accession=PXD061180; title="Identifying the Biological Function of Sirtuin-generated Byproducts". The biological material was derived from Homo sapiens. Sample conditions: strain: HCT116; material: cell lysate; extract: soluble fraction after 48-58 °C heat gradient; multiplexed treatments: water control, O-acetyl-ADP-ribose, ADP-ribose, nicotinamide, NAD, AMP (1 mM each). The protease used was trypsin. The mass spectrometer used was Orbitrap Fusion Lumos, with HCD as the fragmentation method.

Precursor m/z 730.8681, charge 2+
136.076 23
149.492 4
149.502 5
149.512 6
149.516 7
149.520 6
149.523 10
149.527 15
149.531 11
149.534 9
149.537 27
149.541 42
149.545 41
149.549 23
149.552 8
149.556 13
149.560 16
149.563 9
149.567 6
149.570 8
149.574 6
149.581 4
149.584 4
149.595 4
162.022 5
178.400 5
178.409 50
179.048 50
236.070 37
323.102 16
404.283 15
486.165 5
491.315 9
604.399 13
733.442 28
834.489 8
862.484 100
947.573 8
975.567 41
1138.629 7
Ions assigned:
y_1: 179.048
y_2: 236.070
y_3: 323.102
y_4: 486.165
b_1: 404.283
b_2: 491.315
b_3: 604.399
b_4: 733.442
b_5: 862.484
b_6: 975.567
b_7: 1138.629
a_5: 834.489
a_6: 947.573
imm Y: 136.076
Peptide call: (tmtpro)-VSLEEIYSGC(cam), near certain
Modified residues: a TMTpro tag on the N-terminus and carbamidomethylation on C10 | Error: +1.9 ppm | Matched intensity: 51% | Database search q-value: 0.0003 | Neutral mass: 1459.722 Da